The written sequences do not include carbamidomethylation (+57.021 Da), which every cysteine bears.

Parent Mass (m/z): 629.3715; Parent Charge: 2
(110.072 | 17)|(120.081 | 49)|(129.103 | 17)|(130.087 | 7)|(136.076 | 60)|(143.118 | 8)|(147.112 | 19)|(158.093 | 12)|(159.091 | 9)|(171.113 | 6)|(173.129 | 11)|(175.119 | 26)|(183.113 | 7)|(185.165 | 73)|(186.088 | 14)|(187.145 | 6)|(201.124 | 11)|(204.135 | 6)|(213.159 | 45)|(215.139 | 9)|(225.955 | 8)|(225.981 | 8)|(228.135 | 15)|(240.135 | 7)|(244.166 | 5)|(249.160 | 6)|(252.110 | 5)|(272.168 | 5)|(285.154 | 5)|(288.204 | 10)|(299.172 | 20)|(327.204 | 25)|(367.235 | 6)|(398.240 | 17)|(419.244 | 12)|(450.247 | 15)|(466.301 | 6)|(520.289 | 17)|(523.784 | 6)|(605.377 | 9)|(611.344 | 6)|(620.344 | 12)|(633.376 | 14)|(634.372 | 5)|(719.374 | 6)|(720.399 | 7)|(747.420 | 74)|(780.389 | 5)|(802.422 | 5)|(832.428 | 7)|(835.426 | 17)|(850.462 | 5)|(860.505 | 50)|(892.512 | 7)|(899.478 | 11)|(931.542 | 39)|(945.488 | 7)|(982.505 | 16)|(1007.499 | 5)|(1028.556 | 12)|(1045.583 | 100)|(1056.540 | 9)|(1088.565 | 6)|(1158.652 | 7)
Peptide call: VLNALNLTMIR [confident]
PTMs: none | Molecular formula: C55H100N16O15S | Intensity explained: 56% | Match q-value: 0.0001
Peak annotations: 158.093 y1-NH3; 175.119 y1; 185.165 a2; 186.088 internal NA; 187.145 internal LT-CO; 213.159 b2; 215.139 internal LT; 228.135 internal LN; 288.204 y2; 299.172 internal LNA; 327.204 b3; 398.240 b4; 419.244 y3; 520.289 y4; 633.376 y5; 747.420 y6; 860.505 y7; 931.542 y8; 1028.556 y9-NH3; 1045.583 y9

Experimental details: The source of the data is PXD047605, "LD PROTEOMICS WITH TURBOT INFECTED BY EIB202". Sample organism: Scophthalmus maximus. Proteins were proteolysed with trypsin. Data were collected with HCD fragmentation on Q Exactive HF.